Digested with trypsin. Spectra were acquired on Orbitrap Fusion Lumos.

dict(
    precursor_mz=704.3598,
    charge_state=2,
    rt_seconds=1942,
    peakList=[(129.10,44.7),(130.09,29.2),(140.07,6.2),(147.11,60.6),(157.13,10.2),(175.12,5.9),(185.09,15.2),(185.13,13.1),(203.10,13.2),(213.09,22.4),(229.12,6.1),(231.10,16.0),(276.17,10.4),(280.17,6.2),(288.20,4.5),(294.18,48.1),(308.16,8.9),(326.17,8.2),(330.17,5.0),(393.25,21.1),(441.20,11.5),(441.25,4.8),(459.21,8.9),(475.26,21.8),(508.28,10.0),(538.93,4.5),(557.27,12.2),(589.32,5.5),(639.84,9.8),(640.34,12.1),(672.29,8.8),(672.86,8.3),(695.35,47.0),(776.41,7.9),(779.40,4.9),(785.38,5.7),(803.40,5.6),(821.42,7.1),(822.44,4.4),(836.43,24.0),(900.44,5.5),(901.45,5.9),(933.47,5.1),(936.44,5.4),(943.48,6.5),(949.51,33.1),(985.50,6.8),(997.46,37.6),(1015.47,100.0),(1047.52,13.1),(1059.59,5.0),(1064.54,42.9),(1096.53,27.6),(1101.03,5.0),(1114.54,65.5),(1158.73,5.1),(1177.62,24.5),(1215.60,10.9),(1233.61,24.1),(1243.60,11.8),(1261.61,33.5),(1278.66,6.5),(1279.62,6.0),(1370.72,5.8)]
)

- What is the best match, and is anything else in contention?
  ETLDLGRDDVFK, 99%

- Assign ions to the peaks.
  1015.47: b9
1114.54: b10
147.11: y1
294.18: y2
695.35: prec-H2O^2+
129.10: y1-H2O
1064.54: y9
997.46: b9-H2O
1261.61: b11
949.51: y8
130.09: y1-NH3
1096.53: b10-H2O
1177.62: y10
1233.61: a11
836.43: y7
213.09: b2-H2O
475.26: y8^2+
393.25: y3
231.10: b2
203.10: a2
1047.52: y9-NH3
640.34: y11^2+ isotope
1243.60: b11-H2O
441.20: b4-H2O
276.17: y2-H2O
508.28: y4
639.84: y11^2+
459.21: b4
326.17: b3-H2O
1278.66: y11
229.12: int LD
901.45: b8 isotope
589.32: y10^2+
900.44: b8
330.17: int TLD
779.40: y6

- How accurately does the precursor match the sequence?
  Taking 704.3594 as the calculated m/z, the error equals +0.6 ppm.

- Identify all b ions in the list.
  b2, b4, b8, b9, b10 and b11.